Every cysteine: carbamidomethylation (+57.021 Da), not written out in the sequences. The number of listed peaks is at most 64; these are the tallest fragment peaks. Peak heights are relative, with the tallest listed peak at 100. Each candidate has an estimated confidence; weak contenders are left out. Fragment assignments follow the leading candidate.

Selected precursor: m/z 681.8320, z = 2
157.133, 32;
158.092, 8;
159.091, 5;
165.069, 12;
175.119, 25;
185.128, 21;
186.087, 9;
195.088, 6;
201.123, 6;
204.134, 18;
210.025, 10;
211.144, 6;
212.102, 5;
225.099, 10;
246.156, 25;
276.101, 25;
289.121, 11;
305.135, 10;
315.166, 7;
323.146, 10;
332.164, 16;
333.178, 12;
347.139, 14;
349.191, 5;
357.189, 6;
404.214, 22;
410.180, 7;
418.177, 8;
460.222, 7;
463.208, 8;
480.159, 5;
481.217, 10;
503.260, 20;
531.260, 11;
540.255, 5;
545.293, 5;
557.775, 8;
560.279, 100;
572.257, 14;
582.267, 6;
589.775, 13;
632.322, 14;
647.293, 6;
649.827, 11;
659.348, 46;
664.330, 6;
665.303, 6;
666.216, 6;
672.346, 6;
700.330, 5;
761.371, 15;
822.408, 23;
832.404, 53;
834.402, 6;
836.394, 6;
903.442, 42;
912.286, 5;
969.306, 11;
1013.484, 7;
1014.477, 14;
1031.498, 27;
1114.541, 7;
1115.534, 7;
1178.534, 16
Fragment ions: 204.134 y2 +GK; 333.178 y3 +E; 404.214 y4 +A; 632.322 y6 +EV; 761.371 y7 +E; 832.404 y8 +A; 903.442 y9 +A; 1031.498 y10 +Q; 1178.534 y11 +M(+15.99); 589.775 y11 2+; 185.128 b2 +AI; 332.164 b3 +M(+15.99); 460.222 b4 +Q; 531.260 b5 +A; 315.166 y3-H2O; 1013.484 y10-H2O; 1014.477 y10-NH3; 1114.541 y11-CH4SO; 557.775 y11-CH4SO 2+; 157.133 a2; 347.139 internal-M(+15.99)QA; 418.177 internal-M(+15.99)QAA; 1115.534 y11-CH4SO M+1
Plausible peptides:
1. AIM(+15.99)QAAEEVAEGK [99%]
Mods: oxidation on M3; Formula: C56H95N15O22S; Calculated monoisotopic mass: 1361.6497 Da; Intensity explained: 43%; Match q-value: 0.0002; Order not fixed by the main ion series: A1-I2, E8-V9, G12-K13

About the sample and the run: The specimen is from Nicotiana benthamiana. Conditions of this sample: material: leaf; treatment: biotin labelling; time: 30 min; extract: streptavidin enrichment of biotinylated proteins. The digest was prepared with trypsin. The instrument was Q Exactive, and the fragmentation method was HCD.